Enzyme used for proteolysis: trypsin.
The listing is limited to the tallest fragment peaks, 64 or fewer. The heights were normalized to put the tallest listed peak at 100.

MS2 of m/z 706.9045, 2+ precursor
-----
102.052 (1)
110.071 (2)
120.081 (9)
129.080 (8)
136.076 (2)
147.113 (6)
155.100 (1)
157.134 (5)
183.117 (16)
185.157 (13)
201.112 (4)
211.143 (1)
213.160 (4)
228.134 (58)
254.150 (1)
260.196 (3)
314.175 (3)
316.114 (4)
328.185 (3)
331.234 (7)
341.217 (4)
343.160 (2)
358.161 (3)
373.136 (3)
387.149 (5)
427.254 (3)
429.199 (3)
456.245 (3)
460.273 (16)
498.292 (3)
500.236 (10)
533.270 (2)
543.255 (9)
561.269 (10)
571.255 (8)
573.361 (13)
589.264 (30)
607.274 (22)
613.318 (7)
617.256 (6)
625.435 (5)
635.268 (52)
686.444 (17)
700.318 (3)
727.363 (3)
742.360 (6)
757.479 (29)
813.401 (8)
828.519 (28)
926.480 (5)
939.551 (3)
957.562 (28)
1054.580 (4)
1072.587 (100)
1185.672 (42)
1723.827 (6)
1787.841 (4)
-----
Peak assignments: y1 (147.113), int VI (213.160), b3 (228.134), y2 (260.196), int DEA (316.114), int VID (328.185), y3 (331.234), b4 (341.217), int IDE (358.161), int DEAA (387.149), int ALIE (427.254), int IDEA (429.199), b5 (456.245), y4 (460.273), y5 (573.361), y6 (686.444), b8 (727.363), y7 (757.479), y8 (828.519), y9-H2O (939.551), y9 (957.562), y10-H2O (1054.580), y10 (1072.587), y11 (1185.672)
Interpretation: GAVIDEAALIEALK (confidence 99%)
Chemical formula: C63H109N15O21; Matched intensity: 59%; Neutral mass: 1411.794 Da